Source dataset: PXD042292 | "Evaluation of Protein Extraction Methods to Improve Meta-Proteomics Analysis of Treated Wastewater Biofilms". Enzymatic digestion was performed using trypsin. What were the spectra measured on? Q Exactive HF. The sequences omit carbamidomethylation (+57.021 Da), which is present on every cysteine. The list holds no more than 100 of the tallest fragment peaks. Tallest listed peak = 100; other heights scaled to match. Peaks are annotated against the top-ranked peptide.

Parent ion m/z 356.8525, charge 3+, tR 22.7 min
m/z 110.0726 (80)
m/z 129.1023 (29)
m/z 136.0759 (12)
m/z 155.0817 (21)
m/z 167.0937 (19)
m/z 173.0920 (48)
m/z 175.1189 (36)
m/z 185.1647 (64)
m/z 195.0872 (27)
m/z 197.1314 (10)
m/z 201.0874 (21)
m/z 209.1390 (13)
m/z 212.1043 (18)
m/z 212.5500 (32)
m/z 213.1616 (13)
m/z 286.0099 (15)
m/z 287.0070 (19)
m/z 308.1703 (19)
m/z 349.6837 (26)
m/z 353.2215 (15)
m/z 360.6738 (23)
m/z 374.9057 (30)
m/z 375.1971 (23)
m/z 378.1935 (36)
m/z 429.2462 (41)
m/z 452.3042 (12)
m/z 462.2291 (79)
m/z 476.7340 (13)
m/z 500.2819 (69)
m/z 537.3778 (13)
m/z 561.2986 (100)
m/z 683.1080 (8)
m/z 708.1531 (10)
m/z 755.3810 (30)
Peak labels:
- 110.0726: immonium H
- 167.0937: internal GH-CO
- 173.0920: a2
- 175.1189: y1
- 195.0872: internal GH
- 201.0874: b2
- 308.1703: internal IGH
- 349.6837: y6 2+
- 375.1971: y3
- 378.1935: y7 2+
- 462.2291: y4
- 561.2986: y5
- 755.3810: y7
Candidates, best first:
  AEIGHVSAER (confidence 99%)
PTMs: none; Calculated mass: 1067.5360 Da; Precursor error: -0.3 ppm; Share of listed intensity explained: 53%; Observed mass: 1067.536 Da; Order not fixed by the main ion series: A1-E2, A8-E9